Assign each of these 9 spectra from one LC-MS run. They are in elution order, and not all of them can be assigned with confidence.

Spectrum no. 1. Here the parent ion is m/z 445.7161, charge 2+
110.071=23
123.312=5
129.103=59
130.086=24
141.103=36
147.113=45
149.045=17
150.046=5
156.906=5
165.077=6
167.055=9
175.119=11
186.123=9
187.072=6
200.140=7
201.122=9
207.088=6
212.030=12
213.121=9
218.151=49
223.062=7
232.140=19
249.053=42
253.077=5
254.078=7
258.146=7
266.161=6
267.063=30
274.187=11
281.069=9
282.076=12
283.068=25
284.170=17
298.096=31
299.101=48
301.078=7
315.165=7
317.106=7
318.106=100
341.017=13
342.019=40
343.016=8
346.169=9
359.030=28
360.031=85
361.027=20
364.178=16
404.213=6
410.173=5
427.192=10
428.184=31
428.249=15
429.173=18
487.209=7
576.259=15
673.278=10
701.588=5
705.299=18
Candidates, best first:
  K[Carbamidomethyl]EGDGEAK | weak
  [Carbamidomethyl]-KEGDGEAK | very weak
Annotation for the first candidate: 129.103: y1-H2O+ | 130.086: y1-NH3+ | 147.113: y1+ | 200.140: y2-H2O+ | 201.122: y2-NH3+ | 218.151: y2+ | 315.165: b2+ | 404.213: y4+ | 487.209: b4+ | 576.259: y6+ | 673.278: b6+ | 705.299: y7+

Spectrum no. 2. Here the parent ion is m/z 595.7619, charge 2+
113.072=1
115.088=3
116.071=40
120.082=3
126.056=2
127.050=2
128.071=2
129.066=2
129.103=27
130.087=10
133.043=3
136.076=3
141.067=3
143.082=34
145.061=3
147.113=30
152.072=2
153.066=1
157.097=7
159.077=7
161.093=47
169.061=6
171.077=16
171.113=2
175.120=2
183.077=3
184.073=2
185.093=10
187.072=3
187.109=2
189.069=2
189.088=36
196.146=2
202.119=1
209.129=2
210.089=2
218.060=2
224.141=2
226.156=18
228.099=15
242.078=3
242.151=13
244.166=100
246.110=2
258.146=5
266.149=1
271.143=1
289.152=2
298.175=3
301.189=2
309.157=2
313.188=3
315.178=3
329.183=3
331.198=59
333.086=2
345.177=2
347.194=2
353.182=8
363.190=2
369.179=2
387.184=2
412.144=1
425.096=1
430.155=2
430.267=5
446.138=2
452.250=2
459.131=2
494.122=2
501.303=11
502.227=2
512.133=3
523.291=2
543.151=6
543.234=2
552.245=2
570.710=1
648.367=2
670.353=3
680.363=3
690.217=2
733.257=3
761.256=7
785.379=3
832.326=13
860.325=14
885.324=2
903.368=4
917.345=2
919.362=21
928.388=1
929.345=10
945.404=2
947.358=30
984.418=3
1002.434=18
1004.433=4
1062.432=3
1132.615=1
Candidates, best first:
  STGC[Carbamidomethyl]DFAVSPK with a sodium ion in place of a proton (+21.982 Da) (unlocalised) | strong
Annotation: 120.082: imm(F) | 129.103: y1-H2O+ | 130.087: y1-NH3+ | 133.043: imm(C(cam)) | 141.067: internal TG-H2O | 147.113: y1+ | 157.097: internal SP-CO | 159.077: internal TG | 161.093: a2+ | 171.077: b2-H2O+ | 171.113: internal AV | 185.093: internal SP | 187.109: internal VS | 189.088: b2+ | 218.060: internal GC[Carbamidomethyl] | 226.156: y2-H2O+ | 228.099: b3-H2O+ | 242.151: y5-H2O++ | 244.166: y2+ | 246.110: b3+ | 258.146: internal AVS | 313.188: y3-H2O+ | 331.198: y3+ | 430.267: y4+ | 501.303: y5+ | 543.151: b5+ | 552.245: y10++ | 648.367: y6+ | 690.217: b6+ | 733.257: a7+ | 761.256: b7+ | 785.379: y7+ | 832.326: a8+ | 860.325: b8+ | 919.362: a9+ | 928.388: y8-NH3+ | 929.345: b9-H2O+ | 947.358: b9+ | 984.418: y9-H2O+ | 1002.434: y9+

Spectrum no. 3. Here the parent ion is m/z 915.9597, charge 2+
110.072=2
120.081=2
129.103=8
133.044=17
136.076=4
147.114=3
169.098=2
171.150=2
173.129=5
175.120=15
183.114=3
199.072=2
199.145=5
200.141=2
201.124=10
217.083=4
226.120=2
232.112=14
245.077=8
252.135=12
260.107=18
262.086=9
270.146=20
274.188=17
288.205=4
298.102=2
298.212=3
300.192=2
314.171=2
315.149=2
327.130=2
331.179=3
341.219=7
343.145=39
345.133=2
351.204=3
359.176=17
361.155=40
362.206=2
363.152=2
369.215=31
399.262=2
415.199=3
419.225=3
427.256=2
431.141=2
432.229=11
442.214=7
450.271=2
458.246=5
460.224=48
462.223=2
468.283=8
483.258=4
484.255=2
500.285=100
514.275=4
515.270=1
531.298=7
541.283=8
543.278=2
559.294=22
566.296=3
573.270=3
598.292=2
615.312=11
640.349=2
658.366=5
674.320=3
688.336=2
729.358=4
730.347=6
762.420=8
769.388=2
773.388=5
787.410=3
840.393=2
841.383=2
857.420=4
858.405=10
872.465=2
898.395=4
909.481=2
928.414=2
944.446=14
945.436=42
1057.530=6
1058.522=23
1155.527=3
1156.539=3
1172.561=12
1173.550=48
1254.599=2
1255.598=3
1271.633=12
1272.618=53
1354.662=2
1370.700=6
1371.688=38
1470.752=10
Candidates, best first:
  VTC[Carbamidomethyl]VVVDISQN[Deamidated]DPEVR | weak
  VTC[Carbamidomethyl]VVVDISQ[Deamidated]NDPEVR | very weak
Annotation for the first candidate: 133.044: imm(C(cam)) | 171.150: internal VV-CO | 173.129: a2+ | 175.120: y1+ | 183.114: b2-H2O+ | 199.145: internal VV | 201.124: b2+ | 232.112: internal C[Carbamidomethyl]V-CO | 260.107: internal C[Carbamidomethyl]V | 262.086: internal TC[Carbamidomethyl] | 274.188: y2+ | 298.212: internal VVV | 314.171: internal VVD | 343.145: b3-H2O+ | 359.176: internal C[Carbamidomethyl]VV | 361.155: b3+ | 427.256: internal VVDI | 432.229: a4+ | 442.214: b4-H2O+ | 458.246: internal C[Carbamidomethyl]VVV | 460.224: b4+ | 483.258: y4-NH3+ | 500.285: y4+ | 531.298: a5+ | 541.283: b5-H2O+ | 559.294: b5+ | 598.292: y5-NH3+ | 615.312: y5+ | 640.349: b6-H2O+ | 658.366: b6+ | 730.347: y6+ | 773.388: b7+ | 840.393: y7-H2O+ | 841.383: y7-NH3+ | 857.420: y15-H2O++ | 858.405: y7+ | 928.414: y8-NH3+ | 945.436: y8+ | 1058.522: y9+ | 1155.527: y10-H2O+ | 1156.539: y10-NH3+ | 1173.550: y10+ | 1254.599: y11-H2O+ | 1255.598: y11-NH3+ | 1272.618: y11+ | 1354.662: y12-NH3+ | 1371.688: y12+ | 1470.752: y13+

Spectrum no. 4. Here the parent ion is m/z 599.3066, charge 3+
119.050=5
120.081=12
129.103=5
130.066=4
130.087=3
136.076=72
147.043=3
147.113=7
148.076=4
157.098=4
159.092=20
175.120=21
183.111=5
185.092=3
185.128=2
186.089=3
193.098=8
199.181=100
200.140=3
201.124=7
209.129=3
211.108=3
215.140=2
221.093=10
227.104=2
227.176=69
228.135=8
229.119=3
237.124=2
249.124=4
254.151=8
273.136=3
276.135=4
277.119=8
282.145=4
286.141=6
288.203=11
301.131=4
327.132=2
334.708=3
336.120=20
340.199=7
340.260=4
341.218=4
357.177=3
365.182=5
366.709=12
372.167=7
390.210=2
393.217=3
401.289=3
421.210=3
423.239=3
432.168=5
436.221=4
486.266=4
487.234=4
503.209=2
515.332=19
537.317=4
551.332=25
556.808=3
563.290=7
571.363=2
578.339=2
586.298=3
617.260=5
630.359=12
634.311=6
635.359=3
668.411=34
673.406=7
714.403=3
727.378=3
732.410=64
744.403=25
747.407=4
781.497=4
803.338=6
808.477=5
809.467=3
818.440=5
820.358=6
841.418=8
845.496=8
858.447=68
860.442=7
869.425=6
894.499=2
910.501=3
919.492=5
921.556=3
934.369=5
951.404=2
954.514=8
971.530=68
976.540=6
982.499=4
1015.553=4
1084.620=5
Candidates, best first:
  YGDLANWMIPGK[Carbamidomethyl]M[Oxidation]VK | moderate
Annotation: 129.103: y1-H2O+ | 130.087: y1-NH3+ | 136.076: imm(Y) | 147.113: y1+ | 159.092: imm(W) | 193.098: a2+ | 221.093: b2+ | 286.141: internal GDL | 334.708: y6-CH4SO++ | 336.120: b3+ | 340.199: internal PGK[Carbamidomethyl] | 357.177: internal GDLA | 366.709: y6++ | 372.167: internal ANW | 393.217: y3+ | 432.168: internal NWM | 487.234: internal PGK[Carbamidomethyl]M[Oxidation] | 503.209: internal ANWM | 571.363: y5-CH4SO+ | 578.339: y4+ | 617.260: b6-NH3+ | 635.359: y5+ | 668.411: y6-CH4SO+ | 732.410: y6+ | 781.497: y7-CH4SO+ | 803.338: b7-NH3+ | 820.358: b7+ | 845.496: y7+ | 934.369: b8-NH3+ | 951.404: b8+ | 976.540: y8+

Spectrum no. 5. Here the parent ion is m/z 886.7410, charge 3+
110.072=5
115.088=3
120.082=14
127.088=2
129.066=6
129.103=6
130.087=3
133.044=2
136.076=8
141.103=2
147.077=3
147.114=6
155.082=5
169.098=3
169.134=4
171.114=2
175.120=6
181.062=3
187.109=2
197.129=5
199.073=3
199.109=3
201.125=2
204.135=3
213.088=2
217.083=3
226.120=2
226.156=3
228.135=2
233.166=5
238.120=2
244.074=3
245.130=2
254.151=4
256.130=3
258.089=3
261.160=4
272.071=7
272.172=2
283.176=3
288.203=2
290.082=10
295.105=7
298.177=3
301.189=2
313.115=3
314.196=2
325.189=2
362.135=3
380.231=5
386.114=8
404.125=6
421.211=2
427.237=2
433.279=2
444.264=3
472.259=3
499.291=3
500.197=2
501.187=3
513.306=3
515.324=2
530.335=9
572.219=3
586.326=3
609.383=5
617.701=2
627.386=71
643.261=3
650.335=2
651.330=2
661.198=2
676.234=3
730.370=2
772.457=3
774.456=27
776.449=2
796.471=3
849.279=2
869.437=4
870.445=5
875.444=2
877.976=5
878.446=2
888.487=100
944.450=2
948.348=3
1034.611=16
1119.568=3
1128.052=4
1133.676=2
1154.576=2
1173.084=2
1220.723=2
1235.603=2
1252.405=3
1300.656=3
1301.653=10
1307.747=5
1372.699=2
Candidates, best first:
  EC[Carbamidomethyl]NPC[Carbamidomethyl]GC[Carbamidomethyl]TGSEVSSVFIFPPK[Carbamidomethyl]TK | moderate
Annotation: 120.082: imm(F) | 129.103: y1-H2O+ | 130.087: y1-NH3+ | 133.044: imm(C(cam)) | 147.114: y1+ | 272.071: b2-H2O+ | 290.082: b2+ | 314.196: y5++ | 380.231: internal PPK[Carbamidomethyl] | 386.114: b3-H2O+ | 404.125: b3+ | 421.211: internal SSVF | 433.279: y3+ | 513.306: y4-NH3+ | 530.335: y4+ | 609.383: y5-H2O+ | 627.386: y5+ | 774.456: y6+ | 1034.611: y8+ | 1128.052: y20++ | 1133.676: y9+ | 1220.723: y10+ | 1252.405: b11+ | 1307.747: y11+

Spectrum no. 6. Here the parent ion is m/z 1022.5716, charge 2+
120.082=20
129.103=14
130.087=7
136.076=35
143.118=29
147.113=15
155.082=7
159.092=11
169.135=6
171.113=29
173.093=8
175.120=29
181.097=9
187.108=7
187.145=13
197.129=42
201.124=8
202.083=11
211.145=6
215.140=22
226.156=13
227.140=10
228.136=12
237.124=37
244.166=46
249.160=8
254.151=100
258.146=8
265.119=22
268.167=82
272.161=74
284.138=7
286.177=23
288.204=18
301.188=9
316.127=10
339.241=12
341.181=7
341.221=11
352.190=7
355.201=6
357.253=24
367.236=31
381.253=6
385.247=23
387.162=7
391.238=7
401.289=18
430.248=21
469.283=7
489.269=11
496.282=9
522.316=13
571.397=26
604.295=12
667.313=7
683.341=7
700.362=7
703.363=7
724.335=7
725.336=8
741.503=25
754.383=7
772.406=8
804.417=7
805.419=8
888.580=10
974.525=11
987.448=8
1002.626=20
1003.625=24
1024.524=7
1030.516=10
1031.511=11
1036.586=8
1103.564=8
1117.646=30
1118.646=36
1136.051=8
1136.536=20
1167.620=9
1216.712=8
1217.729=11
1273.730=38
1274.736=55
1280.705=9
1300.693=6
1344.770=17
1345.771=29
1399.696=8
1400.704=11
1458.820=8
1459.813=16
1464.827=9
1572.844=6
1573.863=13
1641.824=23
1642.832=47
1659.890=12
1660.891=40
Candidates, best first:
  LTAVSNNAGVDNFGLGLLLR | very strong
Annotation: 120.082: imm(F) | 175.120: y1+ | 187.145: a2+ | 197.129: b2-H2O+ | 215.140: b2+ | 228.136: internal AGV | 254.151: internal TAV-H2O | 258.146: internal AVS | 268.167: b3-H2O+ | 272.161: internal TAV | 286.177: b3+ | 288.204: y2+ | 316.127: internal SNN | 341.221: internal GLGL | 357.253: a4+ | 367.236: b4-H2O+ | 385.247: b4+ | 387.162: internal SNNA | 401.289: y3+ | 571.397: y5+ | 683.341: b7-NH3+ | 700.362: b7+ | 741.503: y7+ | 754.383: b8-NH3+ | 888.580: y8+ | 1002.626: y9+ | 1003.625: y9+ isotope | 1024.524: b11-H2O+ | 1117.646: y10+ | 1118.646: y10+ isotope | 1216.712: y11+ | 1273.730: y12+ | 1274.736: y12+ isotope | 1344.770: y13+ | 1458.820: y14+ | 1572.844: y15+ | 1659.890: y16+

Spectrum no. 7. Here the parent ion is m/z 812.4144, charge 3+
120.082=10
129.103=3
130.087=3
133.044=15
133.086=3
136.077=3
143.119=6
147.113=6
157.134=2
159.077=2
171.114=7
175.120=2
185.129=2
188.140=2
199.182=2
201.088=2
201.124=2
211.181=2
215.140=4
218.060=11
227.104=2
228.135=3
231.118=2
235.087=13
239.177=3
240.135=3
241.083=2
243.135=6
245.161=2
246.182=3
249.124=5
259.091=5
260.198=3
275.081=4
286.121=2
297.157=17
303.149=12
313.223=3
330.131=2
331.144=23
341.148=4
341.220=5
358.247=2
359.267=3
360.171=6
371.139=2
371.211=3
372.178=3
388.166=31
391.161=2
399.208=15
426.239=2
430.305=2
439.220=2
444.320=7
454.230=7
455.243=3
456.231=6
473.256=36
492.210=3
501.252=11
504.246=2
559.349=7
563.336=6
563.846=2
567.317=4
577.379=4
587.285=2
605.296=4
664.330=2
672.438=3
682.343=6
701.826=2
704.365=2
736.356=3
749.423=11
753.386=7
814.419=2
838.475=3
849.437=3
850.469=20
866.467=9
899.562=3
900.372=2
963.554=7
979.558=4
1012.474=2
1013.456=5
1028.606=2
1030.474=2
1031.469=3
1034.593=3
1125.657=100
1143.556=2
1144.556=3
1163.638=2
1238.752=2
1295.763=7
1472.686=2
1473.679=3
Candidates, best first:
  EFNGQH[Carbamidomethyl]FILEEAITGDFALVK | weak
  [Carbamidomethyl]-EFNGQHFILEEAITGDFALVK | very weak
Annotation for the first candidate: 120.082: imm(F) | 129.103: y1-H2O+ | 130.087: y1-NH3+ | 147.113: y1+ | 246.182: y2+ | 249.124: a2+ | 359.267: y3+ | 391.161: b3+ | 430.305: y4+ | 577.379: y5+ | 749.423: y7+ | 850.469: y8+ | 900.372: b7-NH3+ | 963.554: y9+ | 1012.474: b8-H2O+ | 1013.456: b8-NH3+ | 1030.474: b8+ | 1031.469: b8+ isotope | 1034.593: y10+ | 1143.556: b9+ | 1163.638: y11+ | 1472.686: b12+ | 1473.679: b12+ isotope

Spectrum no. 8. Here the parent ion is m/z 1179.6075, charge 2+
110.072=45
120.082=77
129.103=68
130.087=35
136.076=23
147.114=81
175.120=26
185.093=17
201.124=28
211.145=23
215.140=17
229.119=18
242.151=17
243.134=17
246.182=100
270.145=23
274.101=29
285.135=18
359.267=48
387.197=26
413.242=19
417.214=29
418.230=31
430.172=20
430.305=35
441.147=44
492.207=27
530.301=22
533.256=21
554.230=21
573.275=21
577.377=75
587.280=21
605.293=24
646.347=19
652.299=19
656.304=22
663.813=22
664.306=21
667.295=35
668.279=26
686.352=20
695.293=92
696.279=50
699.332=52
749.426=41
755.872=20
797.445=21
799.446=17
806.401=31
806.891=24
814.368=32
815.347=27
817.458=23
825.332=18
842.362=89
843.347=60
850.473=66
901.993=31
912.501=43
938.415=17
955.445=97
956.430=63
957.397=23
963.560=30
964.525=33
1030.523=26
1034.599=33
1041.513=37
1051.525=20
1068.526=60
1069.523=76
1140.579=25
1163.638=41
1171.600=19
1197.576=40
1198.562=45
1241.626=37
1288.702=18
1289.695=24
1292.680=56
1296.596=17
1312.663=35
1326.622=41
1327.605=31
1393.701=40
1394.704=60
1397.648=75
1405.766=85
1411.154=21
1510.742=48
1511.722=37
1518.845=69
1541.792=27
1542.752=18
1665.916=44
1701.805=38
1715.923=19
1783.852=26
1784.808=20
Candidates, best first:
  KFELGLEFPNLPYYIDGDVK at M+1 | weak
  KFELGLEFPN[Deamidated]LPYYIDGDVK | very weak
Annotation for the first candidate: 120.082: imm(F) | 129.103: y1-H2O+ | 130.087: y1-NH3+ | 136.076: imm(Y) | 147.114: y1+ | 246.182: y2+ | 387.197: b3-H2O+ | 413.242: internal ELGL | 418.230: y4+ | 533.256: y5+ | 646.347: y6+ | 652.299: internal PYYID | 799.446: b7-H2O+ | 817.458: b7+ | 955.445: y8-NH3+ | 964.525: b8+ | 1041.513: y18++ | 1051.525: y9-H2O+ | 1069.523: y9+ | 1288.702: b11+ | 1289.695: b11+ isotope | 1393.701: y12+ | 1394.704: y12+ isotope

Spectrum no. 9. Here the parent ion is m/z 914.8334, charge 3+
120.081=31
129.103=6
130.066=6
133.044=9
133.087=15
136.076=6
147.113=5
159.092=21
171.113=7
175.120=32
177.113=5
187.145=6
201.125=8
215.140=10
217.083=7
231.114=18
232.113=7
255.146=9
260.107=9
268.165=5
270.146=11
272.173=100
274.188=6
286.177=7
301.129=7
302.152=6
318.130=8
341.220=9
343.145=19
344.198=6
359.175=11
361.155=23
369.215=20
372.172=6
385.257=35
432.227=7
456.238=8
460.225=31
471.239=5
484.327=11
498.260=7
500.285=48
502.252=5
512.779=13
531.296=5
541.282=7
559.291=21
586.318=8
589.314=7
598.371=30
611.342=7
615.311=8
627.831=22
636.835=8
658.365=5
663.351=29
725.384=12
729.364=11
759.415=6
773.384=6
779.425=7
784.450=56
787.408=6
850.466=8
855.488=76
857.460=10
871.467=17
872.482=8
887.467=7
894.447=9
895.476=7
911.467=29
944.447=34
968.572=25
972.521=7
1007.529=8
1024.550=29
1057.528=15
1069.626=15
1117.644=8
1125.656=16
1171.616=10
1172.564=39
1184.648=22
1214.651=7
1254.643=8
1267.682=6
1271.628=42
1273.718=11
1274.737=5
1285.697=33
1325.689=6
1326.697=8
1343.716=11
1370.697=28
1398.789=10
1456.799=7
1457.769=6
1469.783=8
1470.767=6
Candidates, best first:
  TPLGELNWIFTAITDTIAWNVLPR at M+1 | very strong
Annotation: 120.081: imm(F) | 159.092: imm(W) | 171.113: a2+ | 175.120: y1+ | 187.145: internal IT-CO | 215.140: internal IT | 217.083: internal TD | 255.146: y2-NH3+ | 268.165: internal PLG | 272.173: y2+ | 286.177: internal TAI | 301.129: internal NW | 318.130: internal TDT | 341.220: a4+ | 369.215: b4+ | 385.257: y3+ | 471.239: internal AWNV | 484.327: y4+ | 498.260: b5+ | 598.371: y5+ | 611.342: b6+ | 725.384: b7+ | 784.450: y6+ | 850.466: y15-H2O++ | 855.488: y7+ | 894.447: b8-NH3+ | 911.467: b8+ | 968.572: y8+ | 1007.529: b9-NH3+ | 1024.550: b9+ | 1069.626: y9+ | 1171.616: b10+ | 1184.648: y10+ | 1267.682: y11-H2O+ | 1285.697: y11+ | 1325.689: b12-H2O+ | 1326.697: b12-H2O+ isotope | 1343.716: b12+ | 1398.789: y12+ | 1456.799: b13+

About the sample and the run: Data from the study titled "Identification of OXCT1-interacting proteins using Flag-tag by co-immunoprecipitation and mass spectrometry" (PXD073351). The sample was obtained from Homo sapiens. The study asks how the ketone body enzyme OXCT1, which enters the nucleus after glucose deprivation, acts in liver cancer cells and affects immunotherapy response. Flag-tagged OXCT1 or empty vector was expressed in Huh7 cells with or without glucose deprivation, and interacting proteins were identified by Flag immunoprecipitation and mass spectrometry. The sample: strain: Huh7; material: cells; extract: Flag immunoprecipitate, in-gel trypsin digest. The digest was prepared with trypsin. Fragment spectra were generated by HCD and measured on Q Exactive HF-X.